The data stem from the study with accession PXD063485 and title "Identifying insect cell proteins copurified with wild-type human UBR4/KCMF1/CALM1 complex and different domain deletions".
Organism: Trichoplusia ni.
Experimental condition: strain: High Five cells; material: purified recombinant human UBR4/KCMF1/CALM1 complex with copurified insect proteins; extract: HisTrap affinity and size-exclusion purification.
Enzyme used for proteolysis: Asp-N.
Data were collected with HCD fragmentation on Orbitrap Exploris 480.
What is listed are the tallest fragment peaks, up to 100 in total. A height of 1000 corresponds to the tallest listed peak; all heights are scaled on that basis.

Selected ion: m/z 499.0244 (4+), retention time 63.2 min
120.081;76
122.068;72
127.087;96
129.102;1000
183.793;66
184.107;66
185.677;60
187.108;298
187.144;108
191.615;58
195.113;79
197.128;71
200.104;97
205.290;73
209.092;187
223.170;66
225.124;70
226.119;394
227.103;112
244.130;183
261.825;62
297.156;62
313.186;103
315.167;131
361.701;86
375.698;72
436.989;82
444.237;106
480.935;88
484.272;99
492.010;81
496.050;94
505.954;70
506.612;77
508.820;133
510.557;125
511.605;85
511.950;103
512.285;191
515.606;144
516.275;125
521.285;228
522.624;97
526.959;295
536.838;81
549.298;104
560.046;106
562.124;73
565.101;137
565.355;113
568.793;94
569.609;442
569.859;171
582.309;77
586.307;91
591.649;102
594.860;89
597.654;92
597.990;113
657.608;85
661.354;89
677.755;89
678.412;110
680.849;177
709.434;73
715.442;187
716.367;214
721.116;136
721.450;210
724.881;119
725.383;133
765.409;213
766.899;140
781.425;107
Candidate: DKAINAHEEKIAQLQTLA (probable)
Modified residues: none | Mass error: +2.2 ppm | Matched intensity: 21% | Backbone bonds with an ion: 7 of 17 | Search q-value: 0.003 | Source protein: Spectrin alpha chain isoform X1 (LOC113494614, A0A7E5VKL6) | Neutral mass: 1992.068 Da
Assignments: [(226.119, "b2-H2O"), (227.103, "b2-NH3"), (244.130, "b2"), (297.156, "b3-H2O"), (315.167, "b3"), (375.698, "b7^2"), (521.285, "b14^3"), (568.793, "b10^2"), (597.654, "b16^3"), (597.990, "b16^3 13C"), (716.367, "b13-NH3^2"), (724.881, "b13^2"), (725.383, "b13^2 13C"), (781.425, "b14^2")]